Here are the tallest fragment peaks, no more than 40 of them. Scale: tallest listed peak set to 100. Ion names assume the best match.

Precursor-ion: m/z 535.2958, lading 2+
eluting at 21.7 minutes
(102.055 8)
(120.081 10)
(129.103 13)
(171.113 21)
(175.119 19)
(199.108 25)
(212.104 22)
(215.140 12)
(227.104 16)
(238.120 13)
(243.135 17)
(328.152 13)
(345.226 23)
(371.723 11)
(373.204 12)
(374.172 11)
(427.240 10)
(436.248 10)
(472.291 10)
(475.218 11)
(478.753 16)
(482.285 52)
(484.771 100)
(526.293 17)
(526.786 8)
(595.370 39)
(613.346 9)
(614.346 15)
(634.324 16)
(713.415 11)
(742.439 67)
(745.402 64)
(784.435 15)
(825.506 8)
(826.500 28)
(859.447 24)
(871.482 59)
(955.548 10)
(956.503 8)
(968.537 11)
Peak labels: 175.119 -> y1; 345.226 -> y3; 482.285 -> y4; 595.370 -> y5; 742.439 -> y6; 371.723 -> y6 2+; 871.482 -> y7; 436.248 -> y7 2+; 968.537 -> y8; 484.771 -> y8 2+; 199.108 -> b2; 328.152 -> b3; 475.218 -> b4; 427.240 -> y7-H2O 2+; 171.113 -> a2; 526.293 -> p-H2O 2+; 526.786 -> p-NH3 2+; 227.104 -> internal PE; 374.172 -> internal PEF; 102.055 -> imm. E; 120.081 -> imm. F
Best match: TPEFIHGLR (0.99)
PTMs: none
Molecular formula: C49H76N14O13
Theoretical neutral mass: 1068.5716 Da
Precursor mass error: +5.1 ppm
Bond coverage: 7 of 8
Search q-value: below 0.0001
Organism: Methanococcus maripaludis
Neutral mass: 1068.577 Da
Order not shown by the fragments: G7-L8

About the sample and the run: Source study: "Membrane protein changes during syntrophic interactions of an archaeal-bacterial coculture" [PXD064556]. The study's record names Nitratidesulfovibrio vulgaris str. Hildenborough and Methanococcus maripaludis S2. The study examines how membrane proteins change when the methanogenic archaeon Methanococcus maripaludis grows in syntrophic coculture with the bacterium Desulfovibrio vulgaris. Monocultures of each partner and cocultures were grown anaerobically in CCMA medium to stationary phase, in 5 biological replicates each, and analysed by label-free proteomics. The sample: material: whole cells; medium: CCMA medium, anaerobic, 37 °C; time: stationary phase. Enzymatic digestion was performed using trypsin. Instrument: Orbitrap Exploris 480; fragmentation: HCD.